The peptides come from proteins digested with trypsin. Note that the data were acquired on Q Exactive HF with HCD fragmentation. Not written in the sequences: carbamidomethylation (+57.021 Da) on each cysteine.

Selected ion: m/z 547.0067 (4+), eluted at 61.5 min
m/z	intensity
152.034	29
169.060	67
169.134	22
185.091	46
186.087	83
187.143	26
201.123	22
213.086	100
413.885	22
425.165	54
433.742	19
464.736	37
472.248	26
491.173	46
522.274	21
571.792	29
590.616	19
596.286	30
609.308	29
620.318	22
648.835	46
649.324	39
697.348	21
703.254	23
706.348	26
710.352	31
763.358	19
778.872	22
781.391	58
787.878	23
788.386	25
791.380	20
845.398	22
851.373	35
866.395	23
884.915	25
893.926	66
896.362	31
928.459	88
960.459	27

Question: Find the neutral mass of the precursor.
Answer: 2183.998 Da, which is the difference m/z − 1.00728 multiplied by 4.

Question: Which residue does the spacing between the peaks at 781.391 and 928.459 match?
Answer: With a residue mass of 147.068, phenylalanine (F) matches the gap of 147.068.

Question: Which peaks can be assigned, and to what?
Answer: 472.248: y4; 609.308: y5; 710.352: y6; 781.391: y7; 928.459: y8; 464.736: y8 2+; 571.792: y10 2+; 620.318: y11 2+; 413.885: y11 3+; 648.835: y12 2+; 706.348: y13 2+; 787.878: y14 2+; 845.398: y15 2+; 893.926: y16 2+; 596.286: y16 3+; 697.348: y13-H2O 2+; 778.872: y14-H2O 2+; 884.915: y16-H2O 2+; 169.060: b2-H2O; 185.091: int PD-CO; 213.086: int PD; 425.165: int PDPD; 491.173: int DPDY; 703.254: int PDPDYD; 788.386: y14 2+ isotope

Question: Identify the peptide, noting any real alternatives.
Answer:
  GEPDPDYDGPTIFATHSTHK | 90%

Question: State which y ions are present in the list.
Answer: y4, y5, y6, y7, y8, y10, y11, y12, y13, y14, y15 and y16.